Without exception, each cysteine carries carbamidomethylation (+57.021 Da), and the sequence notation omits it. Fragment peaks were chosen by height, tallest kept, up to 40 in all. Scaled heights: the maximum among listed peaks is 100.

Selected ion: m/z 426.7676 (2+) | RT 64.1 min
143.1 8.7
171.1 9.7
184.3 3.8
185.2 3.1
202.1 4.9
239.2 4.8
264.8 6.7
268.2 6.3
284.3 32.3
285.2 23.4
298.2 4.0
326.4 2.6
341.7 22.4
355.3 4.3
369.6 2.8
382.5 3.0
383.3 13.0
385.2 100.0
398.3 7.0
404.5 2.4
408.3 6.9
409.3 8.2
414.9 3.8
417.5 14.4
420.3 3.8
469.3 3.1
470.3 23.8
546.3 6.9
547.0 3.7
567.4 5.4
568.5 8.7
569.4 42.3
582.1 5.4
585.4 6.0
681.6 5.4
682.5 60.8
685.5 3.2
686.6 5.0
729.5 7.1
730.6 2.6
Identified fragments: 143.1: a2, 171.1: b2, 268.2: y2, 284.3: b3, 341.7: y6++, 383.3: y3 or b4, 398.3: y7++, 470.3: y4 or b5, 567.4: b6-H2O, 569.4: y5, 585.4: b6, 682.5: y6
Assignment: GLLVSDIK(+8.01)
Estimated confidence: 99%
Mods: a heavy SILAC label on K8
Precursor mass error: -0.1 ppm
Matched intensity: 48%
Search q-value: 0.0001
Neutral mass: 851.521 Da
Order taken from the database: V4-D6, I7-K8

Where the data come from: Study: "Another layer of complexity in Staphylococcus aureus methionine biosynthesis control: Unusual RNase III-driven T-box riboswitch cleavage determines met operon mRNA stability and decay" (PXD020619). The sample under study is from Staphylococcus aureus subsp. aureus str. Newman. The protein sample was treated with trypsin for digestion. Fragmented using CID. MS2 resolution: low (0.5 m/z tolerance).